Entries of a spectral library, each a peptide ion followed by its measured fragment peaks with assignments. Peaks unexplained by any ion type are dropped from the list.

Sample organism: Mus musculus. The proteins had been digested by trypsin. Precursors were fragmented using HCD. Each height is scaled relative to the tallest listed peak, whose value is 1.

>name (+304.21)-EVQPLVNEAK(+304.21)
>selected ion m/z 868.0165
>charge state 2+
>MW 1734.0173
• 183.149 — 0.04 <PL-CO internal>
• 211.145 — 0.02 <PL internal>
• 305.214 — 0.13 <tag ion>
• 406.262 — 0.09 <a1>
• 434.257 — 0.51 <b1>
• 451.320 — 0.38 <y1>
• 505.330 — 0.09 <a2>
• 522.357 — 0.24 <y2>
• 533.325 — 0.38 <b2>
• 537.828 — 0.03 <y7++>
• 553.298 — 0.03 <PLVNE internal>
• 633.389 — 0.15 <a3>
• 651.399 — 0.13 <y3>
• 661.384 — 1.00 <b3>
• 748.416 — 0.02 <y4-NH3>
• 758.436 — 0.08 <b4>
• 765.442 — 0.46 <y4>
• 843.526 — 0.08 <a5>
• 859.014 — 0.12 <precursor-H2O++>
• 859.504 — 0.19 <precursor-NH3++>
• 864.511 — 0.21 <y5>
• 871.521 — 0.25 <b5>
• 942.593 — 0.04 <a6>
• 970.589 — 0.31 <b6>
• 977.596 — 0.04 <y6>
• 1056.638 — 0.03 <y7-H2O>
• 1057.622 — 0.04 <y7-NH3>
• 1074.647 — 0.93 <y7>
• 1084.634 — 0.09 <b7>
• 1184.695 — 0.06 <y8-H2O>
• 1185.680 — 0.12 <y8-NH3>
• 1202.704 — 0.12 <y8>
• 1213.673 — 0.16 <b8>
• 1284.714 — 0.13 <b9>
• 1301.775 — 0.15 <y9>
Probability: 99%

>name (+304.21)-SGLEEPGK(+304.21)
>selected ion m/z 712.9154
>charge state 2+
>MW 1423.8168
• 305.214 — 0.10 <tag ion>
• 364.253 — 0.02 <a1>
• 392.246 — 0.15 <b1>
• 449.268 — 0.09 <b2>
• 451.321 — 0.12 <y1>
• 508.342 — 0.04 <y2>
• 534.357 — 0.08 <a3>
• 562.352 — 0.15 <b3>
• 605.395 — 1.00 <y3>
• 663.400 — 0.05 <a4>
• 691.395 — 0.36 <b4>
• 703.911 — 0.17 <precursor-H2O++>
• 716.427 — 0.10 <y4-H2O>
• 734.437 — 0.18 <y4>
• 792.444 — 0.11 <a5>
• 802.426 — 0.02 <b5-H2O>
• 820.437 — 0.88 <b5>
• 845.471 — 0.04 <y5-H2O>
• 863.480 — 0.15 <y5>
• 917.491 — 0.04 <b6>
• 974.511 — 0.06 <b7>
• 976.566 — 0.04 <y6>
• 1033.585 — 0.14 <y7>
Probability: 99%

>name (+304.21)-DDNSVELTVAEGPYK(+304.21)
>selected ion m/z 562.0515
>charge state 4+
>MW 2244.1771
• 136.076 — 0.16 <imm. Y>
• 155.081 — 0.09 <GP internal>
• 171.113 — 0.06 <VA internal>
• 173.128 — 0.11 <TV-CO internal>
• 197.128 — 0.07 <LT-H2O internal>
• 201.087 — 0.09 <AE internal>
• 201.123 — 0.10 <TV internal>
• 215.139 — 0.09 <LT internal>
• 225.124 — 0.05 <EL-H2O internal>
• 229.118 — 0.06 <VE internal>
• 243.134 — 0.05 <EL internal>
• 258.108 — 0.07 <AEG internal>
• 272.160 — 0.06 <TVA internal>
• 305.214 — 0.07 <tag ion>
• 326.171 — 0.11 <ELT-H2O internal>
• 344.182 — 0.05 <ELT internal>
• 356.222 — 0.40 <y3++>
• 384.732 — 0.13 <y4++>
• 420.241 — 0.11 <b1>
• 451.320 — 1.00 <y1>
• 535.268 — 0.20 <b2>
• 614.383 — 0.52 <y2>
• 649.311 — 0.32 <b3>
• 708.349 — 0.08 <a4>
• 711.436 — 0.51 <y3>
• 718.333 — 0.59 <b4-H2O>
• 736.343 — 0.83 <b4>
• 768.457 — 0.67 <y4>
• 817.401 — 0.09 <b5-H2O>
• 835.412 — 0.25 <b5>
• 879.489 — 0.08 <y5-H2O>
• 897.500 — 0.22 <y5>
• 964.454 — 0.37 <b6>
• 968.537 — 0.27 <y6>
• 1160.573 — 0.07 <b8-H2O>
Probability: 99%

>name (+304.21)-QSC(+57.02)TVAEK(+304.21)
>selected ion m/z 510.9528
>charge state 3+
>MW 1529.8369
• 143.118 — 0.03 <VA-CO internal>
• 171.113 — 0.03 <VA internal>
• 173.092 — 0.09 <AE-CO internal>
• 201.087 — 0.09 <AE internal>
• 281.680 — 0.09 <y2-H2O++>
• 305.214 — 0.06 <tag ion>
• 326.204 — 0.02 <y3++>
• 433.273 — 0.28 <b1>
• 451.320 — 0.61 <y1>
• 502.294 — 0.04 <b2-H2O>
• 520.305 — 0.24 <b2>
• 562.352 — 0.10 <y2-H2O>
• 580.362 — 0.58 <y2>
• 633.388 — 0.03 <y3-H2O>
• 651.399 — 1.00 <y3>
• 652.343 — 0.03 <a3>
• 680.335 — 0.21 <b3>
• 750.467 — 0.13 <y4>
• 753.388 — 0.06 <a4>
• 763.372 — 0.54 <b4-H2O>
• 781.383 — 0.57 <b4>
• 851.514 — 0.03 <y5>
• 880.451 — 0.13 <b5>
• 951.489 — 0.05 <b6>
Probability: 99%

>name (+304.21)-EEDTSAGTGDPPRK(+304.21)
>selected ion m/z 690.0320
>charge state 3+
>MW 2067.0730
• 305.214 — 0.03 <tag ion>
• 351.214 — 0.03 <PPR internal>
• 392.753 — 0.06 <y4-NH3++>
• 401.267 — 1.00 <y4++>
• 434.257 — 0.04 <b1>
• 451.319 — 0.04 <y1>
• 563.299 — 0.02 <b2>
• 678.326 — 0.08 <b3>
• 684.029 — 0.01 <precursor-H2O+++>
• 695.884 — 0.06 <y11++>
• 779.373 — 0.03 <b4>
• 784.502 — 0.03 <y4-NH3>
• 801.526 — 0.19 <y4>
• 809.389 — 0.01 <b13++>
• 817.918 — 0.02 <y13++>
• 866.405 — 0.03 <b5>
• 919.435 — 0.01 <b6-H2O>
• 937.444 — 0.04 <b6>
• 994.461 — 0.02 <b7>
• 1095.509 — 0.01 <b8>
• 1249.548 — 0.02 <b10-H2O>
• 1267.562 — 0.55 <b10>
Probability: 99%